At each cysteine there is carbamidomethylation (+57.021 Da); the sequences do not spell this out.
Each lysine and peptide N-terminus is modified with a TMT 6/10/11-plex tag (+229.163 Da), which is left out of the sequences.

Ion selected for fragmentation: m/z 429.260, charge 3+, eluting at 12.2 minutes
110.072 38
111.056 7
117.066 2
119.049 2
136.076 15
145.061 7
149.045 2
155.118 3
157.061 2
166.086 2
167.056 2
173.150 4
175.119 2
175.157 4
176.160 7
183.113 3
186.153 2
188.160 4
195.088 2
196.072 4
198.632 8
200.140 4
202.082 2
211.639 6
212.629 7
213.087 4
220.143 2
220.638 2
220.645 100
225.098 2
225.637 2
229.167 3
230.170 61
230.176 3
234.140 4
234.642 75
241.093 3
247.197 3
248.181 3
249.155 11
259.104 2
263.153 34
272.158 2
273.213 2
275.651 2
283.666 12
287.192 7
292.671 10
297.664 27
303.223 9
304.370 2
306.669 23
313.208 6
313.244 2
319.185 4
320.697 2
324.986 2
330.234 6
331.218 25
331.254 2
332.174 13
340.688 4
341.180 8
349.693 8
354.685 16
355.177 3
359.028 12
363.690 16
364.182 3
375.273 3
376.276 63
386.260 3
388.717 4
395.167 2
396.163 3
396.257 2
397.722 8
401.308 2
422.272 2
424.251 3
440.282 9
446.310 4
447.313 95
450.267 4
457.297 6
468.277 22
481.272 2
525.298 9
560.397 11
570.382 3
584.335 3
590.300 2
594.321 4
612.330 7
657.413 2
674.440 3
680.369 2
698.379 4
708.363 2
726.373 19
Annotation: 376.276 -> y1 +K, 447.313 -> y2 +A, 560.397 -> y3 +I, 674.440 -> y4 +N, 331.218 -> b1 +T, 468.277 -> b2 +H, 234.642 -> b2^2, 525.298 -> b3 +G, 263.153 -> b3^2, 612.330 -> b4 +S, 306.669 -> b4^2, 726.373 -> b5 +N, 363.690 -> b5^2, 657.413 -> y4-NH3, 450.267 -> b2-H2O, 225.637 -> b2-H2O^2, 594.321 -> b4-H2O, 297.664 -> b4-H2O^2, 708.363 -> b5-H2O, 354.685 -> b5-H2O^2, 355.177 -> b5-NH3^2, 303.223 -> a1, 440.282 -> a2, 584.335 -> a4, 698.379 -> a5, 117.066 -> int(GS-CO), 145.061 -> int(GS), 195.088 -> int(HG), 202.082 -> int(SN), 241.093 -> int(GSN-H2O), 259.104 -> int(GSN), 396.163 -> int(HGSN), 110.072 -> Imm-H, 230.170 -> cleaved tag
Matches:
* THGSNIAK: 0.99
Modifications: only the fixed ones
Elemental formula: C50[13C]8H98N14[15N]2O16
Explained intensity: 61%
Backbone bonds with an ion: 7 of 7
From protein: CTTNBP2 N-terminal-like protein (CTTNBP2NL, Q9P2B4)
Residues: 322-329
Observed mass: 1284.758 Da
Order not shown by the fragments: none

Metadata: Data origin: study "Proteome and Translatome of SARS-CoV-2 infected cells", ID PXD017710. The sample originates from Homo sapiens. Human cells were infected with SARS-CoV-2 and their proteome and translatome were profiled at 2, 6, 10 and 24 hours after infection. Samples were multiplexed with TMT labelling, with a bridge channel of control sample, and the pooled multiplex was fractionated by high-pH reversed-phase chromatography. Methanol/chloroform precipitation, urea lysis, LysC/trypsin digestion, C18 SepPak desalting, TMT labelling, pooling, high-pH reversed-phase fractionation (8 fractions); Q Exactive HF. The sample: run type: fraction series; material: cells; fraction: 7. Proteins were subjected to digestion with trypsin. MS/MS on Q Exactive HF, fragmentation by HCD.